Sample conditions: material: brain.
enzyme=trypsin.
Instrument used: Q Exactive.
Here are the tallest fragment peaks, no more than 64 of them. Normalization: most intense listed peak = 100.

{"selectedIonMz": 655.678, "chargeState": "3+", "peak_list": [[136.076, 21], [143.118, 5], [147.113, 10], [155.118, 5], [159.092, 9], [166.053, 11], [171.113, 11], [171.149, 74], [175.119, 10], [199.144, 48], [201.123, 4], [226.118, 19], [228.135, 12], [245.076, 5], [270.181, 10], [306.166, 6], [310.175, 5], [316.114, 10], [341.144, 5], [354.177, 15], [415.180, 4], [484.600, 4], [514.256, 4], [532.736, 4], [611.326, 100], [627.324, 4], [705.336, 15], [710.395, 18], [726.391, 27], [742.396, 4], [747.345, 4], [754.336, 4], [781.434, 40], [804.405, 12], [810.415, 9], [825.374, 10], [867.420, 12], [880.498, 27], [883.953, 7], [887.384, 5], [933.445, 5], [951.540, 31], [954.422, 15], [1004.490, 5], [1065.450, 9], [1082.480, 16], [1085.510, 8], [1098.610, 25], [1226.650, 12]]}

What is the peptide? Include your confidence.
VVAEDPQQFAVAVPHTTR 99%

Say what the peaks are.
143.118	int(VA-CO)
171.113	int(VA)
171.149	a2
175.119	y1
199.144	b2
226.118	int(PQ)
245.076	int(ED)
270.181	b3
306.166	y5²⁺
316.114	int(AED)
341.144	int(DPQ)
354.177	int(PQQ)
415.180	int(VAED)
514.256	b5
611.326	y5
710.395	y6
726.391	y13²⁺
781.434	y7
867.420	b8
880.498	y8
883.953	y16²⁺
951.540	y9
1098.610	y10
1226.650	y11

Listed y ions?
y1, y5, y6, y7, y8, y9, y10, y11, y13 and y16.

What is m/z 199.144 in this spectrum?
The ion at m/z 199.144 is b2, corresponding to the first 2 residues (VV), charge 1+.